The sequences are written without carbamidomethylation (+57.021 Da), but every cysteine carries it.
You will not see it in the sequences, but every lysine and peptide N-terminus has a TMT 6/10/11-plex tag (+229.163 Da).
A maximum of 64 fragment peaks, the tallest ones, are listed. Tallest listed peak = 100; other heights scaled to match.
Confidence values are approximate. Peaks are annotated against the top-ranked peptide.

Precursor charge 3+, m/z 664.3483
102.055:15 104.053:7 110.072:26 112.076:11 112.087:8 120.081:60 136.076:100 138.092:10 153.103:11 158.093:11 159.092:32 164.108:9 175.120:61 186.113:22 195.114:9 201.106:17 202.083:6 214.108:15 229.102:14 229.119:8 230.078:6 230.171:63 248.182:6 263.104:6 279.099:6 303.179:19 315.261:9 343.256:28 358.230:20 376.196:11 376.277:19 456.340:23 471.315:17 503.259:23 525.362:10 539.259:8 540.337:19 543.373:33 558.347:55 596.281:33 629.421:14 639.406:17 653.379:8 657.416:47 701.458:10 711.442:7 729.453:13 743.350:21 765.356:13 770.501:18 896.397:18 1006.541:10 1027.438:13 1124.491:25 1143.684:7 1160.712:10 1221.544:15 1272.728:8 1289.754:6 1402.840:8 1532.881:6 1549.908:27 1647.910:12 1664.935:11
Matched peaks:
- y1 +R, 175.12
- y2 +Q, 303.18
- y4 +AE, 503.26
- y6 +FD, 765.36
- y7 +M, 896.40
- y8 +M, 1027.44
- y9 +P, 1124.49
- y10 +P, 1221.54
- b1 +Q, 358.23
- b2 +L, 471.32
- b3 +S, 558.35
- b4 +V, 657.42
- b5 +I, 770.50
- y1-NH3, 158.09
- b3-H2O, 540.34
- b4-H2O, 639.41
- a4, 629.42
- immonium E, 102.06
- immonium M, 104.05
- immonium R-NH3, 112.09
- immonium F, 120.08
- whole tag, 230.17
Hits:
1) QLSVIPPMMFDAEQR - 99%
Chemical formula: C85[13C]4H144N21[15N]O25S2 | Bond coverage: 12 of 14 | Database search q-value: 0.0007 | Protein match: Nuclear receptor corepressor 1 (NCOR1, O75376) | Protein positions: 399-413 | Protein's organism: Homo sapiens | Observed mass: 1990.023 Da

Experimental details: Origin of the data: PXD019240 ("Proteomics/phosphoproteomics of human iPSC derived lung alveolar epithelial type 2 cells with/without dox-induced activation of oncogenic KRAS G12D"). The sample was sourced from Homo sapiens. Conditions of this sample: strain: iPSC line with NKX2-1 GFP and SFTPC tdTomato reporters; material: iPSC-derived alveolar epithelial type 2 cells; genotype: doxycycline-inducible KRAS G12D in AAVS1; extract: whole proteome; tmt mix: doxycycline vs vehicle. Proteins were cut into peptides with trypsin. These spectra were measured on Q Exactive HF-X. Where isotope peaks gave a fragment's charge, it was converted to its singly charged m/z.